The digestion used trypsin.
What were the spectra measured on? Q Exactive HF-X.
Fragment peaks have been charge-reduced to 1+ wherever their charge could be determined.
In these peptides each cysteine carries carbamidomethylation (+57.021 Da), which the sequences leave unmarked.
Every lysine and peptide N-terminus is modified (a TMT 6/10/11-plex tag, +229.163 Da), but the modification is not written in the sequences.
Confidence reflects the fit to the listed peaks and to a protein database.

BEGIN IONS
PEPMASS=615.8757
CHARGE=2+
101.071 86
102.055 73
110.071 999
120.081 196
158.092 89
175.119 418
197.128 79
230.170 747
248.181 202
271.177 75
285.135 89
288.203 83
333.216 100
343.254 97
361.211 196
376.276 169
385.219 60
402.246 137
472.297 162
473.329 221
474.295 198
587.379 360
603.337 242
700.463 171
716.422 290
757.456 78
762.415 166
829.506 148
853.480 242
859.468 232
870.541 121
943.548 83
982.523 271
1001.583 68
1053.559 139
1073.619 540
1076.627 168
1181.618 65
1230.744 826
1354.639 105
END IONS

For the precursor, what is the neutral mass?
The m/z less the proton mass (1.00728), all multiplied by 2, is 1229.737 Da.

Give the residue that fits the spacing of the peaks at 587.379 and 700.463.
Subtraction gives 113.084, which matches the residue mass of leucine or isoleucine (L/I) (113.084).

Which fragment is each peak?
175.119 y1, 288.203 y2, 402.246 y3, 757.456 y6, 870.541 y7, 361.211 b1, 474.295 b2, 587.379 b3, 700.463 b4, 829.506 b5, 943.548 b6, 158.092 y1-NH3, 271.177 y2-NH3, 385.219 y3-NH3, 333.216 a1, 1230.744 precursor, 102.055 immonium E, 230.170 whole tag

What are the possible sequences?
MLLIENLR
How sure: very high

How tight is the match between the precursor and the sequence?
We calculate m/z 615.8757, so the error is 0.0 ppm.

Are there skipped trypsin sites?
Count: 0.